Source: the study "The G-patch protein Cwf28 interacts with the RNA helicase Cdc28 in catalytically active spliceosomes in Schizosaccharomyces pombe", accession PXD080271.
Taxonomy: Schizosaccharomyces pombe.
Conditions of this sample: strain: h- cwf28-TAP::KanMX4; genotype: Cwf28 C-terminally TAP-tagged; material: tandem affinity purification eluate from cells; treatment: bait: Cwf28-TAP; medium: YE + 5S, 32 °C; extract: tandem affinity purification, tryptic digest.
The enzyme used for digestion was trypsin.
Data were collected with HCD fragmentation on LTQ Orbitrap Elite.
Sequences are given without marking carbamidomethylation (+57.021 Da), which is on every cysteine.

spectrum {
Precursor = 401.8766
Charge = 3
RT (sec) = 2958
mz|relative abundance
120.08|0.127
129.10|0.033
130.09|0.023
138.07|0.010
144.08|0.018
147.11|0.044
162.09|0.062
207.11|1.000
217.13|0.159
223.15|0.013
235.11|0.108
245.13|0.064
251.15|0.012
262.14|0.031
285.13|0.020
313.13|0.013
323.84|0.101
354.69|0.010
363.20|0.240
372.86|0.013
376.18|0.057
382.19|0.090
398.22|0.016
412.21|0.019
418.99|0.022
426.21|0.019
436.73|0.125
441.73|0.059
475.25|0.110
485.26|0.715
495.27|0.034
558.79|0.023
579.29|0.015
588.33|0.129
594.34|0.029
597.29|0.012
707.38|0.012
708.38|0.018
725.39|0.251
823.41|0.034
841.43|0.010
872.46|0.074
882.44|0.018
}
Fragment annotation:
mz,ion
147.11,y1 +K
262.14,y2 +D
376.18,y3 +N
475.25,y4 +V
588.33,y5 +I
725.39,y6 +H
363.20,y6^2
872.46,y7 +F
436.73,y7^2
485.26,y8^2 +P
323.84,y8^3
558.79,y9^2 +F
372.86,y9^3
235.11,b2 +SF
129.10,y1-H2O
130.09,y1-NH3
707.38,y6-H2O
207.11,a2
217.13,internal-FP-CO
223.15,internal-HI-CO
245.13,internal-FP
251.15,internal-HI
285.13,internal-FH
382.19,internal-PFH
398.22,internal-FHI
495.27,internal-PFHI
594.34,internal-PFHIV
120.08,immonium F
Best hit: SFPFHIVNDK, 99%
Modifications: none | Elemental formula: C57H82N14O15 | Calculated monoisotopic mass: 1202.6084 Da | Cleavages seen: 9 of 9 | From protein: Endoplasmic reticulum chaperone BiP (bip1, P36604) | Protein positions: 120-129 | Observed mass: 1202.608 Da